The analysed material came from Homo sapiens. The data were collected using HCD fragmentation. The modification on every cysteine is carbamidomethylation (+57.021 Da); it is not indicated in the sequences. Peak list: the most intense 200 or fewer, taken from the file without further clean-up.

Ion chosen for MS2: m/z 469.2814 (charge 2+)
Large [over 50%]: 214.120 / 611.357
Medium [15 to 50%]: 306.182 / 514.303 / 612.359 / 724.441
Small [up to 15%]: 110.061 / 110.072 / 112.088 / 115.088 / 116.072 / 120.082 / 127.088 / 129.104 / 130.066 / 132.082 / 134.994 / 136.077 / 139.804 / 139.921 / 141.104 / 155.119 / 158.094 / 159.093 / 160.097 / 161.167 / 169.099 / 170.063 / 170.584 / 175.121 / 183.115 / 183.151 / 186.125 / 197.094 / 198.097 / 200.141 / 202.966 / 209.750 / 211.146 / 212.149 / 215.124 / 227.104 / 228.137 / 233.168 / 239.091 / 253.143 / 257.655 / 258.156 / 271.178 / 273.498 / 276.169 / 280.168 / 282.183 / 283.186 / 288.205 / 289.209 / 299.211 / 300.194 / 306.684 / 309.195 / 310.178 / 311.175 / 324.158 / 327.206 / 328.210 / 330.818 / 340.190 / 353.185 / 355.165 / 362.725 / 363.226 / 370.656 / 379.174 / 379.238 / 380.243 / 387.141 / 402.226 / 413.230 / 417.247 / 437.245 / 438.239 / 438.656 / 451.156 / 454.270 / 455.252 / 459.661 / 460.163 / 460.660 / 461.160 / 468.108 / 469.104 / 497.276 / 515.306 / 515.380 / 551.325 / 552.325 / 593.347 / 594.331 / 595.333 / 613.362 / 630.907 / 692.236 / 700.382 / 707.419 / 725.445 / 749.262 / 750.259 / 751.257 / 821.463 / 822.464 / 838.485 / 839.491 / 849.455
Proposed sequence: VNLPPELR - 0.99
Elemental formula: C42H72N12O12
Matched intensity: 87%
Neutral mass: 936.548 Da
Annotation: 112.09 imm R-NH3; 158.09 y_1-NH3; 175.12 y_1; 183.15 internal LP-CO; 186.13 a_2; 197.09 b_2-NH3; 198.10 b_2-NH3 iso1; 200.14 internal NL-CO; 211.15 internal LP; 212.15 internal LP iso1; 214.12 b_2; 215.12 b_2 iso1; 227.10 internal PE; 228.14 internal NL; 257.66 y_4^2; 258.16 y_4^2 iso1; 271.18 y_2-NH3; 288.21 y_2; 289.21 y_2 iso1; 299.21 a_3; 306.18 y_5^2; 306.68 y_5^2 iso1; 309.20 b_3-H2O; 310.18 b_3-NH3; 324.16 internal PPE; 327.21 b_3; 328.21 b_3 iso1; 340.19 internal PEL; 362.73 y_6^2; 363.23 y_6^2 iso1; 417.25 y_3; 437.25 internal LPPE; 497.28 y_4-NH3; 514.30 y_4; 515.31 y_4 iso1; 593.35 y_5-H2O; 594.33 y_5-NH3; 595.33 y_5-NH3 iso1; 611.36 y_5; 612.36 y_5 iso1; 613.36 y_5 iso2; 707.42 y_6-NH3; 724.44 y_6; 725.45 y_6 iso1; 821.46 y_7-NH3; 822.46 y_7-NH3 iso1; 838.49 y_7; 839.49 y_7 iso1